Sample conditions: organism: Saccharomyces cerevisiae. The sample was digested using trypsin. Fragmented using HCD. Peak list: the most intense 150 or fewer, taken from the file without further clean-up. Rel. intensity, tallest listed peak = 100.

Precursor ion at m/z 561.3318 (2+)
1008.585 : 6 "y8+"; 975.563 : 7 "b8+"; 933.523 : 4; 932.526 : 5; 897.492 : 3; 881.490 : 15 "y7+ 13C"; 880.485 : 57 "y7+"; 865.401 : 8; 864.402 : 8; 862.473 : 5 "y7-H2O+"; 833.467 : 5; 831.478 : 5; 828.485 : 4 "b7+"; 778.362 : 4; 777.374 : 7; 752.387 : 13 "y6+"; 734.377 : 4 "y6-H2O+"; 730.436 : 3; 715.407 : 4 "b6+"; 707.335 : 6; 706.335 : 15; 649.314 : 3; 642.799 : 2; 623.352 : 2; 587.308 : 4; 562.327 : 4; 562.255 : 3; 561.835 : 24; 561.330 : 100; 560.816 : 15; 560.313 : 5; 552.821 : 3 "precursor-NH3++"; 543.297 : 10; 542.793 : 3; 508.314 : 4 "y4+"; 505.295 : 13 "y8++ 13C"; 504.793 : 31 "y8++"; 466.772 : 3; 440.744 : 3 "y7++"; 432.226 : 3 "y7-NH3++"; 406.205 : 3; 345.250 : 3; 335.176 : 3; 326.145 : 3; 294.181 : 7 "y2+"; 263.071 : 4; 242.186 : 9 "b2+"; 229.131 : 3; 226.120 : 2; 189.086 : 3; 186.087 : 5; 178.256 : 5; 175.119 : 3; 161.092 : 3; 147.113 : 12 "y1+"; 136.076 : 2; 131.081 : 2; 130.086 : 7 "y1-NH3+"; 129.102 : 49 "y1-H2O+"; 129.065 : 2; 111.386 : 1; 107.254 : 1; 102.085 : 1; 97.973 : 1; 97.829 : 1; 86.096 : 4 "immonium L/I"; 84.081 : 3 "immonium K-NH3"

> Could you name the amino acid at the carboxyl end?
Lysine (K)

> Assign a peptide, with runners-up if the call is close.
IKKDETLFK (99%)
Probably mixed in: AGGASAGGWGSSR [z=2] - 129.065 (b2+), 175.119 (y1+), 186.087 (b3+), 406.205 (y4+), 706.335 (y7+), 864.402 (y9+)